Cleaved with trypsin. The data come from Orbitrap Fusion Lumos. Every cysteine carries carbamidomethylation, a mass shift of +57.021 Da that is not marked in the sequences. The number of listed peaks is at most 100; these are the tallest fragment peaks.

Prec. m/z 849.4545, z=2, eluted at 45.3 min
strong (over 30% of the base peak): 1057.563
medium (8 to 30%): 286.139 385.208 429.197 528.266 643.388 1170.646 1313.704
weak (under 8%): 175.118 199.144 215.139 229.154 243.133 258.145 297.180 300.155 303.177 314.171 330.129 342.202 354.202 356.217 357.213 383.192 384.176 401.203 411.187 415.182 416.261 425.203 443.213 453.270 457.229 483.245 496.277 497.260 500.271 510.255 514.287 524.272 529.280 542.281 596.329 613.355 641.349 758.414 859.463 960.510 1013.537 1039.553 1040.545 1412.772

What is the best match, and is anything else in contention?
1. ADVVE[Methyl]IPTTDVQLGAR [fairly high]

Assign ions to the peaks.
1057.563 y10, 286.139 b3, 1170.646 y11, 528.266 b5, 1313.704 y12, 643.388 y6, 385.208 b4, 243.133 int. VE[Methyl], 500.271 a5, 529.280 y10++, 960.510 y9, 1040.545 y10-NH3, 357.213 a4, 342.202 int. VVE[Methyl], 1039.553 y10-H2O, 314.171 int. DVV, 457.229 int. DVVE[Methyl], 510.255 b5-H2O, 758.414 y7, 258.145 a3, 1412.772 y13, 859.463 y8, 215.139 int. VE[Methyl]-CO, 453.270 int. VE[Methyl]IP, 300.155 int. PTT, 354.202 int. E[Methyl]IP, 175.118 y1, 415.182 int. PTTD, 613.355 a6, 356.217 int. VE[Methyl]I, 199.144 int. VV, 303.177 y3, 416.261 y4, 641.349 b6